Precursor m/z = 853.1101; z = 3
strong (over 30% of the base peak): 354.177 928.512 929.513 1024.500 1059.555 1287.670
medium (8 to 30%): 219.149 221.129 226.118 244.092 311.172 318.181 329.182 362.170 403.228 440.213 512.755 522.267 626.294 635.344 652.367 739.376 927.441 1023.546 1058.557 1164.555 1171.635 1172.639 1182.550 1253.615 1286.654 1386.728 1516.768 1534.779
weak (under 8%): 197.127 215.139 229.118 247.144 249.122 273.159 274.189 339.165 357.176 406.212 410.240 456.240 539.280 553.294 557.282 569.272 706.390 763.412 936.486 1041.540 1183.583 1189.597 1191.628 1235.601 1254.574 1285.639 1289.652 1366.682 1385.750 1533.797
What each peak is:
y4 406.212
y5 +Y 569.272
y6 +G 626.294
y7 +I 739.376
y9 +GM 927.441
y10 +P 1024.500
y10(2+) 512.755
y12 +GT 1182.550
y13 +A 1253.615
y14 +I 1366.682
y16 +PA 1534.779
b3 +EGG 244.092
b4 +L 357.176
b5 +V 456.240
b6 +T 557.282
b11 1023.546
b13 +PA 1191.628
b17 1533.797
y12-H2O 1164.555
y13-H2O 1235.601
y16-H2O 1516.768
b4-H2O 339.165
b6-H2O 539.280
b7-H2O 652.367
b14-NH3 1287.670
a4 329.182
internal PGA 226.118
internal PGAQ 354.177
internal QPAI 410.240
internal PGAQPA 522.267
Assignment: EGGLVTLPGAQPAIAGTPGMIGYGMAK
P(correct): 99%
Modifications: none; Elemental formula: C113H185N29O34S2; Backbone bonds with an ion: 14 of 26; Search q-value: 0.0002; Precursor neutral mass: 2556.308 Da

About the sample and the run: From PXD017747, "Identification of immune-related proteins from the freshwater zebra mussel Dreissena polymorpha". The sample was obtained from Dreissena polymorpha. The enzyme used for digestion was trypsin. Data were collected on Q Exactive HF.